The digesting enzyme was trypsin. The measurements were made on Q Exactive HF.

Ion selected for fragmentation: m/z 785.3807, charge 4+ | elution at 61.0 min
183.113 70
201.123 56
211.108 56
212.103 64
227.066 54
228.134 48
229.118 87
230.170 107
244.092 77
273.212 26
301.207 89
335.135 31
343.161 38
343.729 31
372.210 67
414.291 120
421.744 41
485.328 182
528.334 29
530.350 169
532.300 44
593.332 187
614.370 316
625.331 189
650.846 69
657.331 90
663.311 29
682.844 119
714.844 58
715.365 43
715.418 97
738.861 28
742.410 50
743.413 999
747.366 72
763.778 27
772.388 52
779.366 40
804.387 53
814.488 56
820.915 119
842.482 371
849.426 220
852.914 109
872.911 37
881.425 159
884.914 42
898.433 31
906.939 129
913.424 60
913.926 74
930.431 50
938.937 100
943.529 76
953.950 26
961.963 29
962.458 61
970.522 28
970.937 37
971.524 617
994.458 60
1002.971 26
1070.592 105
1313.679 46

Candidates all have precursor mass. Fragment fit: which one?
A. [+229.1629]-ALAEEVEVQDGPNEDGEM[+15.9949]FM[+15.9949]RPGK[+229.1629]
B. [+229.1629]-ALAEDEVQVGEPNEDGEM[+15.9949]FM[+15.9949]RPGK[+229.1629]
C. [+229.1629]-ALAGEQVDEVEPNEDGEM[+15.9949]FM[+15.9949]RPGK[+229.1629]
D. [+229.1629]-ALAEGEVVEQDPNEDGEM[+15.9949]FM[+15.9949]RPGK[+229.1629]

A, which is [+229.1629]-ALAEEVEVQDGPNEDGEM[+15.9949]FM[+15.9949]RPGK[+229.1629].

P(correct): 99%
Peak identities: y3+ (530.35), y4++ (343.73), y9++ (657.33), y10++ (714.84), y11++ (779.37), y13++ (884.91), y14++ (913.42), y15++ (970.94), b1+ (301.21), b2+ (414.29), b3+ (485.33), b4+ (614.37), b5+ (743.41), b6+ (842.48), b7+ (971.52), b8+ (1070.59), b10+ (1313.68), y9-CH4SO++ (625.33), y10-CH4SO++ (682.84), y11-CH4SO++ (747.37), y13-CH4SO++ (852.91), y14-CH4SO++ (881.43), y15-CH4SO++ (938.94), a1+ (273.21), a5+ (715.42), a6+ (814.49), a7+ (943.53), int(EV-CO) (201.12), int(EV-H2O) (211.11), int(PN) (212.10), int(VQ) (228.13), int(EV) (229.12), int(QD) (244.09), int(VQD) (343.16), cleaved tag (230.17), y14++ 13C (913.93)